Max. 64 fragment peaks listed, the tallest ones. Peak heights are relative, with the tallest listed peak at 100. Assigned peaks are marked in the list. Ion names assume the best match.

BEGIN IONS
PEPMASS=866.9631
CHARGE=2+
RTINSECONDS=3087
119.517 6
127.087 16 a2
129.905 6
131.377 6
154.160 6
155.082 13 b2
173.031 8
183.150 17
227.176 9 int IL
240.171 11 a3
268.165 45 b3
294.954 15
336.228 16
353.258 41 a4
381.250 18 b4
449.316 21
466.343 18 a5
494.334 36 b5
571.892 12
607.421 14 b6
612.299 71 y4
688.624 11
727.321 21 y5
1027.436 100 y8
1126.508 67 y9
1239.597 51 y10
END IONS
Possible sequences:
1. GPILLIVGQDDHNWR (99%)
Mods: none; Formula: C78H121N23O22; Monoisotopic mass: 1731.9057 Da; Intensity explained: 81%; Bonds covered: 8 of 14; Protein match: Peroxisomal succinyl-coenzyme A thioesterase (ACOT4, Q8N9L9); Position in protein: 316-330; Measured neutral mass: 1731.912 Da; Residues whose order the peaks leave open: G1-P2, G8-D10, H12-R15

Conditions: Organism of origin: Homo sapiens. Spectra were acquired by HCD fragmentation.